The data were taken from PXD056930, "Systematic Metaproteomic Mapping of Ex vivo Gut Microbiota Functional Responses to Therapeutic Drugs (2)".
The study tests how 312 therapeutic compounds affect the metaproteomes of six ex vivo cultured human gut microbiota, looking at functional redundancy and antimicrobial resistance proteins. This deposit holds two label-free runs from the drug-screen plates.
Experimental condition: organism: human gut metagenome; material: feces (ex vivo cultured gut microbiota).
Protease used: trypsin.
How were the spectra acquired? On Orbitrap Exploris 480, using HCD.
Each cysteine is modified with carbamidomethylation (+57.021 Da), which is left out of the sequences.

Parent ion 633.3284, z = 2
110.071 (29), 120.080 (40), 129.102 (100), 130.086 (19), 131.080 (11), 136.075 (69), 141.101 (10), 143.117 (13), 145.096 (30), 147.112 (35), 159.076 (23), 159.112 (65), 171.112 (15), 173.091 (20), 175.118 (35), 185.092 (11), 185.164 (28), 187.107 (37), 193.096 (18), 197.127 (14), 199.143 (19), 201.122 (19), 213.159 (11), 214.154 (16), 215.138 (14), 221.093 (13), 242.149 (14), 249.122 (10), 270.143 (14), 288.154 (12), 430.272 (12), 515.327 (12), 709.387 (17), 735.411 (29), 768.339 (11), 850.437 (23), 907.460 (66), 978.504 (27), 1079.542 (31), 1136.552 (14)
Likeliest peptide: SVTAGN(+0.98)GYGALVR, firm
Error: +0.9 ppm | Intensity explained: 54% | Bonds covered: 7 of 12 | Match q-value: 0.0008
Peaks accounted for: 175.118: y(1); 515.327: y(5); 735.411: y(7); 850.437: y(8); 907.460: y(9); 978.504: y(10); 1079.542: y(11); 187.107: b(2); 288.154: b(3); 270.143: b(3)-18; 159.112: a(2); 145.096: internal-TA-28; 173.091: internal-TA; 185.164: internal-LV-28; 201.122: internal-VT; 213.159: internal-LV; 242.149: internal-GAL; 136.075: Imm-Y